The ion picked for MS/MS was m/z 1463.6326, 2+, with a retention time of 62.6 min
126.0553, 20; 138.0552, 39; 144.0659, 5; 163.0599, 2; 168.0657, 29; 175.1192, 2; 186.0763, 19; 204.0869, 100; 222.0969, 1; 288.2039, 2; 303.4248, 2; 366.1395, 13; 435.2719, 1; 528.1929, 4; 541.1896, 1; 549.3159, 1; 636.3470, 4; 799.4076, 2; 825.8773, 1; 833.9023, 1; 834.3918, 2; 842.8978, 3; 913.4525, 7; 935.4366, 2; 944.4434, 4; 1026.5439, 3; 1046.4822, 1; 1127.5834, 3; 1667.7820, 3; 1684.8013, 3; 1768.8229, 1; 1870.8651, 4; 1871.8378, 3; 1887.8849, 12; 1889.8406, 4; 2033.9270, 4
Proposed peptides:
  QADNETINYSNFLR plus an N-glycan of composition HexNAc3Hex3Fuc1 (+1241.454 Da), site not determined 90%
Neutral mass: 2925.251 Da
Marked peaks:
138.0552  ox HexNAc fragment
144.0659  ox HexNAc fragment
168.0657  ox HexNAc-2H2O
175.1192  y1
186.0763  ox HexNAc-H2O
204.0869  ox HexNAc
288.2039  y2
366.1395  ox HexHexNAc
435.2719  y3
528.1929  ox Hex2HexNAc
541.1896  b5-17
549.3159  y4
636.3470  y5
799.4076  y6
842.8978  Y0^2
913.4525  y7
944.4434  Y1^2
1026.5439  y8
1127.5834  y9
1684.8013  Y0
1887.8849  Y1
2033.9270  Y1+Fuc

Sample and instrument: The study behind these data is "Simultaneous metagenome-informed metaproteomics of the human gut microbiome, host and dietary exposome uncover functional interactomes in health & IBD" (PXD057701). The study's record names Homo sapiens and Mus musculus. Protease used: trypsin. Fragmentation used: HCD.